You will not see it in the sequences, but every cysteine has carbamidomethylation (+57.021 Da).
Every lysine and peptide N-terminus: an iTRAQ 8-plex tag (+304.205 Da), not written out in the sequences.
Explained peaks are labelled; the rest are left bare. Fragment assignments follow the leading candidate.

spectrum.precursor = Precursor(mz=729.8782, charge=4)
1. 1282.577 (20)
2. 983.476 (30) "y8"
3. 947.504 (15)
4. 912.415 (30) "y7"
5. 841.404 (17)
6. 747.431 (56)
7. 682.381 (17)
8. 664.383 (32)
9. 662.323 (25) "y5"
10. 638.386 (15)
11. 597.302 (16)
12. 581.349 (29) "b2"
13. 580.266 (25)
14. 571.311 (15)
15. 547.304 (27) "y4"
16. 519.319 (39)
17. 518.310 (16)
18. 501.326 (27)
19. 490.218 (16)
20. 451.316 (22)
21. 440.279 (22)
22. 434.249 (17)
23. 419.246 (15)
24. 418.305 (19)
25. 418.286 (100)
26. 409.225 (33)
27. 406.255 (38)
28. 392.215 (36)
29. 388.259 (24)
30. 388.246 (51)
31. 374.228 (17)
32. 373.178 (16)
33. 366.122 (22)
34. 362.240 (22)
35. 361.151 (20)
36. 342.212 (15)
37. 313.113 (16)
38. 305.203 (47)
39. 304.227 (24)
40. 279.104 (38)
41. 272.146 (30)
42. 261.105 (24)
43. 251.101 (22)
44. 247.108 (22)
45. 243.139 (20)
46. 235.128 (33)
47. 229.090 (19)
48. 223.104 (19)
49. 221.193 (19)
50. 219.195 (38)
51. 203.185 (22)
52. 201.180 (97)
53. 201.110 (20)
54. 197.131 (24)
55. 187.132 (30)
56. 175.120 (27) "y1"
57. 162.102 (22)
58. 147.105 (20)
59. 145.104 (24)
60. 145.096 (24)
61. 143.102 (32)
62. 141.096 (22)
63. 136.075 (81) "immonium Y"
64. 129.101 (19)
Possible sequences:
1) IYTPMEYKGELASYDMQLR (high)
Mods: only the fixed ones
Theoretical neutral mass: 2915.5023 Da
Precursor mass error: -6.4 ppm
Backbone bonds with an ion: 6 of 18
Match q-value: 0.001
Organism: Rattus norvegicus
Measured neutral mass: 2915.484 Da

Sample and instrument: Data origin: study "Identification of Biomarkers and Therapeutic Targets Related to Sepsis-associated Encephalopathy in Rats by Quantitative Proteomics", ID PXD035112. The sample is from Rattus norvegicus. The study looks for brain proteins altered in sepsis-associated encephalopathy in a rat model. Rats got cecal ligation and puncture (CLP) or sham surgery, whole brains were taken 24 h later, and pooled brain lysates from both groups were compared by isobaric-labelled quantitative proteomics. Digestion protease: trypsin. Tandem mass spectra were obtained on TripleTOF 5600.